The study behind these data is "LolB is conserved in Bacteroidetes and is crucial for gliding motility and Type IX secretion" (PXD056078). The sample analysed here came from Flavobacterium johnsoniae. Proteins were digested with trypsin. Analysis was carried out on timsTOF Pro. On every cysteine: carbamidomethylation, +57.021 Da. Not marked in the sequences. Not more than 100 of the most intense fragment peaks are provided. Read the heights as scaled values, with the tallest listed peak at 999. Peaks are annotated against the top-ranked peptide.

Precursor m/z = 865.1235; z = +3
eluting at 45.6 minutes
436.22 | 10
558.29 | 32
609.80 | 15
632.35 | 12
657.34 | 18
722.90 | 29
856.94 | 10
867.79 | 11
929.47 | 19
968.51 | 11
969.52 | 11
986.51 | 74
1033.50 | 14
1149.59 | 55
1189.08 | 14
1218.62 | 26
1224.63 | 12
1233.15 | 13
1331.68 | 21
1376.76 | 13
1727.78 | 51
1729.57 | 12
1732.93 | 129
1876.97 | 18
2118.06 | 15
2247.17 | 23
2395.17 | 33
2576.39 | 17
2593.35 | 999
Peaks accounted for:
558.29: y5
986.51: y10
1149.59: y11 +Y
1876.97: y18
2247.17: y22
1233.15: y24^2 +AF
1218.62: b12
609.80: b12^2
1331.68: b13 +I
722.90: b14^2 +L
968.51: y10-H2O
969.52: y10-NH3
1189.08: y23-NH3^2
1224.63: y24-NH3^2
657.34: b13-H2O^2
2593.35: parent
Leading candidate: KAFGAEIADEVSILYGGSVKPENAK
Reliability: 90%
Mods: none | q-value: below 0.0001 | Protein match: Triosephosphate isomerase (tpiA, A5FE44) | Taxon: Flavobacterium johnsoniae | Observed mass: 2592.349 Da | Order not shown by the fragments: A2-F3, G4-I7, A8-S12, G16-K20, P21-K25